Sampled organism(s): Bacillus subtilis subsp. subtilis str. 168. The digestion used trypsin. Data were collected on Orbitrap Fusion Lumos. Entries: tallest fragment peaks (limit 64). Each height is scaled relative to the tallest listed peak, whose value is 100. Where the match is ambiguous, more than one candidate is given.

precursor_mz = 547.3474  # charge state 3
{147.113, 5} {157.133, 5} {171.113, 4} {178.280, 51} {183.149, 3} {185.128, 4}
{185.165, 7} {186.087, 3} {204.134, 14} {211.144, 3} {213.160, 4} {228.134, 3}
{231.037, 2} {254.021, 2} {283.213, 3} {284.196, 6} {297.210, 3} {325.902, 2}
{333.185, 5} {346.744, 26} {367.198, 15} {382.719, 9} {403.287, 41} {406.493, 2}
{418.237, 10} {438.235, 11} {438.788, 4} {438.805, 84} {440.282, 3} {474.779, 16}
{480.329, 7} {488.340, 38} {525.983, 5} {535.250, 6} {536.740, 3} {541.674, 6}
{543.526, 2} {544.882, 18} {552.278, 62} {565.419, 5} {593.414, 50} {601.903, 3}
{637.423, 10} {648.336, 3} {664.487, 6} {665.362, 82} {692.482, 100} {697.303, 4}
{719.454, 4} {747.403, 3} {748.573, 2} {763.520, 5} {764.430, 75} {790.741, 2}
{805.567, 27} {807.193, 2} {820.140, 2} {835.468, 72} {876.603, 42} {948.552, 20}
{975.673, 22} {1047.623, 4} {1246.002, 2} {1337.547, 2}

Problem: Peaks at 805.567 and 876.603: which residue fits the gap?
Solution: A gap of 71.036 fits alanine (A), residue mass 71.037.

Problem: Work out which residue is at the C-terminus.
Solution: K, lysine.

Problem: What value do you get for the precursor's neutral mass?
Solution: Neutral mass: 1639.020 Da; formula: (m/z − 1.00728) × 3.

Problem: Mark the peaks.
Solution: 147.113 -> y1, 157.133 -> internal LA-CO, 171.113 -> internal AV, 183.149 -> internal PL-CO, 185.128 -> internal LA, 185.165 -> internal IV-CO, 186.087 -> internal NA, 204.134 -> y2, 211.144 -> internal PL, 213.160 -> internal IV, 228.134 -> internal LN, 284.196 -> internal VLA, 297.210 -> b5++, 333.185 -> y6++, 346.744 -> b6++, 367.198 -> y3, 382.719 -> y7++, 403.287 -> b7++, 418.237 -> y8++, 438.235 -> y4, 438.805 -> b8++, 474.779 -> y9++, 480.329 -> b4, 488.340 -> b9++, 535.250 -> y5-NH3, 541.674 -> parent-NH3+++, 544.882 -> b10++, 552.278 -> y5, 565.419 -> a5, 593.414 -> b5, 601.903 -> b11++, 637.423 -> b12++, 648.336 -> y6-NH3, 664.487 -> a6, 665.362 -> y6, 692.482 -> b6, 747.403 -> y7-NH3, 764.430 -> y7, 805.567 -> b7, 835.468 -> y8, 876.603 -> b8, 948.552 -> y9, 975.673 -> b9, 1047.623 -> y10

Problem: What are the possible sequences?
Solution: LRPLIVLAVLNAYGK [confident, 99%]

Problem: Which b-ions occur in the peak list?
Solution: b4, b5, b6, b7, b8, b9, b10, b11 and b12.

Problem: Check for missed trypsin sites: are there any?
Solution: None.

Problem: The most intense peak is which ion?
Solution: m/z 692.482 = b6; the first 6 residues (LRPLIV), charge 1+.

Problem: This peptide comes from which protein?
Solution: Farnesyl diphosphate synthase (ispA, P54383), residues 48 to 62.